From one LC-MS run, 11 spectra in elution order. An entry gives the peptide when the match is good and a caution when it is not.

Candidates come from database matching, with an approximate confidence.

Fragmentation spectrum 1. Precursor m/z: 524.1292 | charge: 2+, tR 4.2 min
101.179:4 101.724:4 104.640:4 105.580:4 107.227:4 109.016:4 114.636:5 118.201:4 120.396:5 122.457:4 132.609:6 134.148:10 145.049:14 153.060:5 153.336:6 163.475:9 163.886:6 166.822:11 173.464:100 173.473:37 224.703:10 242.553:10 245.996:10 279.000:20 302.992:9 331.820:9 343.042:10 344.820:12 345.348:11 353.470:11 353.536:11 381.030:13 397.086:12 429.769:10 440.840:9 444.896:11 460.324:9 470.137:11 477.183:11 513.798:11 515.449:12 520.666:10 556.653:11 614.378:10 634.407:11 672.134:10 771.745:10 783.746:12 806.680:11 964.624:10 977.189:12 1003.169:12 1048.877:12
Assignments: none
Possible sequences: no confident match

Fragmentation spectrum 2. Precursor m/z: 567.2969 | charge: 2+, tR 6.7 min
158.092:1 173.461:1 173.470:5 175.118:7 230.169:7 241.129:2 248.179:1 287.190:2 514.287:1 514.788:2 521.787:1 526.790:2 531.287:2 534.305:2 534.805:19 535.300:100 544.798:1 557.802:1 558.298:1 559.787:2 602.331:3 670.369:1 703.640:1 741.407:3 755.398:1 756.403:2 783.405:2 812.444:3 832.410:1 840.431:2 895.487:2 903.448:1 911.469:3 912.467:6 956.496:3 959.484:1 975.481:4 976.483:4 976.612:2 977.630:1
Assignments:
175.118: y1
287.190: b1
670.369: b6
741.407: b7
812.444: b8
959.484: b9
158.092: y1-NH3
783.405: y9-CH4SO
895.487: b9-CH4SO
535.300: precursor-CH4SO(2+)
558.298: precursor-H2O(2+)
230.169: cleaved tag
Possible sequences:
1) [+229.1629]-GPAGASAAM[+15.9949]R: 60%

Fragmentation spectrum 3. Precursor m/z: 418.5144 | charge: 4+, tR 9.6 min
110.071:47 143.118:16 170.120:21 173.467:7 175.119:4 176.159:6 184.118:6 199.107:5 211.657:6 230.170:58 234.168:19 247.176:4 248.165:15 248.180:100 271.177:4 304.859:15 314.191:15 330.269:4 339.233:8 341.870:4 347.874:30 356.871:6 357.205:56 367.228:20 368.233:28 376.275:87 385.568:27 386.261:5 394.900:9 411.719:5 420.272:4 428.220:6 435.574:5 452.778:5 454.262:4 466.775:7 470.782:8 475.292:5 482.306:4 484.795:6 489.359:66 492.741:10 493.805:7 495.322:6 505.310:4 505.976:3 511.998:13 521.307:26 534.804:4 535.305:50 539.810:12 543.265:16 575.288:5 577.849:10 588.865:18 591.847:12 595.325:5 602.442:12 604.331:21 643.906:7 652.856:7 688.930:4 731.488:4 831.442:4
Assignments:
376.275: y1
489.359: y2
602.442: y3
731.488: y4
367.228: b1
184.118: b1(2+)
271.177: b3(3+)
470.782: b4(2+)
314.191: b4(3+)
535.305: b5(2+)
357.205: b5(3+)
591.847: b6(2+)
394.900: b6(3+)
643.906: y7-H2O(2+)
339.233: a1
110.071: immonium H
230.170: cleaved tag
Possible sequences:
1) [+229.1629]-HK[+229.1629]SEEILK[+229.1629]: 85%

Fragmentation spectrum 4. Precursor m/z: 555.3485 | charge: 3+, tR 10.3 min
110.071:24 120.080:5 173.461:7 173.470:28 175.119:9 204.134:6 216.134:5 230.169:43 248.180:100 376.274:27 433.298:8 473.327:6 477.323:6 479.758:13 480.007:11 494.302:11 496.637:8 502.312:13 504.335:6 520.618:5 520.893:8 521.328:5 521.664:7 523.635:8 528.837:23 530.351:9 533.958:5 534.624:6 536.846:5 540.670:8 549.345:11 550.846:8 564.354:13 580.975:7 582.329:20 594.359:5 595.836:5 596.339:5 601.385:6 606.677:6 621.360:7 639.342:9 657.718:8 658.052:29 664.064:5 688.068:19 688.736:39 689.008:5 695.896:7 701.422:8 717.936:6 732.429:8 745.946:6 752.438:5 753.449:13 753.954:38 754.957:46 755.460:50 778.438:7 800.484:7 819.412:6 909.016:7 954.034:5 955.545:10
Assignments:
376.274: y1
477.323: y2
564.354: y3
494.302: b5(2+)
550.846: b6(2+)
594.359: b7(2+)
549.345: precursor-H2O(3+)
230.169: cleaved tag
Possible sequences:
1) [+229.1629]-K[+229.1629]QTGNLSTK[+229.1629]: 55%

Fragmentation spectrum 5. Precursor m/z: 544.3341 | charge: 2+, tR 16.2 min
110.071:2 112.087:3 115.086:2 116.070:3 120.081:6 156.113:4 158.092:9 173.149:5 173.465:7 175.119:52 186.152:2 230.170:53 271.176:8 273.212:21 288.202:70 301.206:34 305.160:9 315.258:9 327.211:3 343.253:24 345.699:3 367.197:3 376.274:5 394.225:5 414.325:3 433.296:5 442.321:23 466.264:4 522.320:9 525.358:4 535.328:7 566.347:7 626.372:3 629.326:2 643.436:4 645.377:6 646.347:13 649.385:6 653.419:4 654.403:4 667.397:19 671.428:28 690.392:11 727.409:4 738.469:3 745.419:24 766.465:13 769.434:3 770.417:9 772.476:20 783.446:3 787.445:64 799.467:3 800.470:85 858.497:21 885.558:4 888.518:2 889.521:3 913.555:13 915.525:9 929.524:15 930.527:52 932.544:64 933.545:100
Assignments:
175.119: y1
288.202: y2
646.347: y5
745.419: y6
343.253: b1
442.321: b2
671.428: b4
800.470: b5
913.555: b6
158.092: y1-NH3
271.176: y2-NH3
629.326: y5-NH3
727.409: y6-H2O
525.358: b3-H2O
653.419: b4-H2O
654.403: b4-NH3
783.446: b5-NH3
315.258: a1
414.325: a2
643.436: a4
772.476: a5
885.558: a6
535.328: precursor-H2O(2+)
112.087: immonium R-NH3
230.170: cleaved tag
Possible sequences:
1) [+229.1629]-LVTQEIR: 80%
Likely also present: [+229.1629]-APPATVFR, charge 2, m/z 544.32; its peaks: b4 566.347, b5 667.397, y6 690.392, b6 766.465, y7 787.445

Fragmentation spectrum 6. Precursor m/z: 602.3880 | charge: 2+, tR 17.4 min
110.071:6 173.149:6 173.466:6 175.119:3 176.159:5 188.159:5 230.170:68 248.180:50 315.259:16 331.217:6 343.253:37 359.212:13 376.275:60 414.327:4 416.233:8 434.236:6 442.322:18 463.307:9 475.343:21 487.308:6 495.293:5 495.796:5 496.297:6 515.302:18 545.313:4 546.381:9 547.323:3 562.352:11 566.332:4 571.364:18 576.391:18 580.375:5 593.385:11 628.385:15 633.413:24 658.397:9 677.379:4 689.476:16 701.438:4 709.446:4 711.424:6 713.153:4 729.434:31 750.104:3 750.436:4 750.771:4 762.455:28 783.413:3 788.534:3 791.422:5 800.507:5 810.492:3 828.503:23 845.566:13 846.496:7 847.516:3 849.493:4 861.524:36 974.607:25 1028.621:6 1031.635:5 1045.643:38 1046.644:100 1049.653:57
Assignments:
376.275: y1
475.343: y2
546.381: y3
633.413: y4
762.455: y5
861.524: y6
343.253: b1
442.322: b2
571.364: b3
658.397: b4
729.434: b5
828.503: b6
711.424: b5-H2O
810.492: b6-H2O
315.259: a1
414.327: a2
701.438: a5
800.507: a6
593.385: precursor-H2O(2+)
230.170: cleaved tag
Possible sequences:
1) [+229.1629]-LVESAVK[+229.1629]: 90%

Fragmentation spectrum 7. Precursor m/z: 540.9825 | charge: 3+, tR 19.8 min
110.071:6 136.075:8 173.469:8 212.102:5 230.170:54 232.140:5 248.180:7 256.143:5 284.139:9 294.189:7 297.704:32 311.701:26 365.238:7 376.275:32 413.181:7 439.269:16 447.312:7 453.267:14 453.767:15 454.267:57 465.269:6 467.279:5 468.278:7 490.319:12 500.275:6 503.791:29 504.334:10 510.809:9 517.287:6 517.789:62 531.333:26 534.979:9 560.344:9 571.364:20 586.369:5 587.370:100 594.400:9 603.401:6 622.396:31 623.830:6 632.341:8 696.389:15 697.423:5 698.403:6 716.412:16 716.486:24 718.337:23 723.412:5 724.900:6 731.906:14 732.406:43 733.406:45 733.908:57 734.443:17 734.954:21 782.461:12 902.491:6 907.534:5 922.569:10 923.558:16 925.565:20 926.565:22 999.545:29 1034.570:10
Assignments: none
Possible sequences: unknown

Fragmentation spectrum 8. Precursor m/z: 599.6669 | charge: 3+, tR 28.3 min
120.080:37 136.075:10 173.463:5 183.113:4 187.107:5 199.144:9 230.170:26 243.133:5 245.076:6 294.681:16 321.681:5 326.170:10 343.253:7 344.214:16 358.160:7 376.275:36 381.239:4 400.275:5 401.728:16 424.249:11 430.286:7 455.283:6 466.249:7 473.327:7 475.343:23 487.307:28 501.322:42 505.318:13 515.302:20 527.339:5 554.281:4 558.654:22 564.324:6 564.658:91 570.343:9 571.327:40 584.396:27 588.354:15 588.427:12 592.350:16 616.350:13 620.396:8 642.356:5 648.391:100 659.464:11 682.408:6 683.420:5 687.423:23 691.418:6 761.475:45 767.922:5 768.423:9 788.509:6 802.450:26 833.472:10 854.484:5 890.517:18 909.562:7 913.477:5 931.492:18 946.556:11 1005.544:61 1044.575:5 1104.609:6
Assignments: none
Possible sequences: unknown

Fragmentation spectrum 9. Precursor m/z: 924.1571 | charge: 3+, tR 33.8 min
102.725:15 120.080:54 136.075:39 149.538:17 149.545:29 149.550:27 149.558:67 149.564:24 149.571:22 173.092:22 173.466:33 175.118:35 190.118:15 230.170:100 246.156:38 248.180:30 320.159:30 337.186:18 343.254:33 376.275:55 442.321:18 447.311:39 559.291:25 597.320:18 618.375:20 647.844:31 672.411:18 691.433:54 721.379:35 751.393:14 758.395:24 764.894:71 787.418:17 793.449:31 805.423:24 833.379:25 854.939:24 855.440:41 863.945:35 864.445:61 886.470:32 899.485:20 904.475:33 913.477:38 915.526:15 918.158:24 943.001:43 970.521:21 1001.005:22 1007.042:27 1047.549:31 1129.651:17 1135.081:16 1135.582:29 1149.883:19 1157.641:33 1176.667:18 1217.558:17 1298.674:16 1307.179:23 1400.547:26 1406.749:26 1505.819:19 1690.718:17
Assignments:
175.118: y1
758.395: y6
793.449: y11(2+)
899.485: y13(2+)
943.001: y14(2+)
559.291: b3
886.470: b6
1007.042: b14(2+)
1298.674: b19(2+)
918.158: precursor-H2O(3+)
120.080: immonium F
230.170: cleaved tag
Possible sequences:
1) [+229.1629]-DVDIVDSPDK[+229.1629]IIEDFIAHDR: 70%

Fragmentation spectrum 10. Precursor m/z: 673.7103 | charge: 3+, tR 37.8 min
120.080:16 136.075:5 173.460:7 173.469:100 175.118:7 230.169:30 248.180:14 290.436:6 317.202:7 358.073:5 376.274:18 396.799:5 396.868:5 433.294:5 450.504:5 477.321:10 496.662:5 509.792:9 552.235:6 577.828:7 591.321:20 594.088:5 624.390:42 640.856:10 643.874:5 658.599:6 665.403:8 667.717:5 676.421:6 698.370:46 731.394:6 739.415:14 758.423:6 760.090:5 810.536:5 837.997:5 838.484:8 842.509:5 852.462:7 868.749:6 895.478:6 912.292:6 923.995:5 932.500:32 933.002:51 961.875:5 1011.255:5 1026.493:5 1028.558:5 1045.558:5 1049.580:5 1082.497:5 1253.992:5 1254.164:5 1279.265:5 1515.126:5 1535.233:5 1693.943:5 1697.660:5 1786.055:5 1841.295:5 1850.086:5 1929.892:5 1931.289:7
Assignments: none
Possible sequences: no peptide assigned

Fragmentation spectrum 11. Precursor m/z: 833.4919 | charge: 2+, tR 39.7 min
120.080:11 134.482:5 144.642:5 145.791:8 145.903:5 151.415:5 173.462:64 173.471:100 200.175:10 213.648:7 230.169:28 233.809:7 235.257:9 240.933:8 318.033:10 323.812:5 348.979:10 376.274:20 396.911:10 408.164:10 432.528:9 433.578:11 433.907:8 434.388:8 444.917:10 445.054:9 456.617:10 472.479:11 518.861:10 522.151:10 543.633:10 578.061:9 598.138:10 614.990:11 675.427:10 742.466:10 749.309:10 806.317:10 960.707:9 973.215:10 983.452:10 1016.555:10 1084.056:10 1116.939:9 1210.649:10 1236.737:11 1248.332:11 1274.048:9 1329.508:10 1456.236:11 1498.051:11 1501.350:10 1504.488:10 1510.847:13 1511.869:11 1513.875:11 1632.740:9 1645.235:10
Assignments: none
Possible sequences: no confident match

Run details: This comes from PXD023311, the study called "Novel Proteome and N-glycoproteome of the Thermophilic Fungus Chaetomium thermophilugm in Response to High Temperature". The biological material was derived from Thermochaetoides thermophila. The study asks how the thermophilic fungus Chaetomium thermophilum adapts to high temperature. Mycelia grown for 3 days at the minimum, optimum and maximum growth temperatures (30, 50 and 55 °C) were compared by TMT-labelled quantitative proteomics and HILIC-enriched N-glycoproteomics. The protease used was trypsin. The instrument in this experiment was Q Exactive Plus; ions were fragmented by HCD.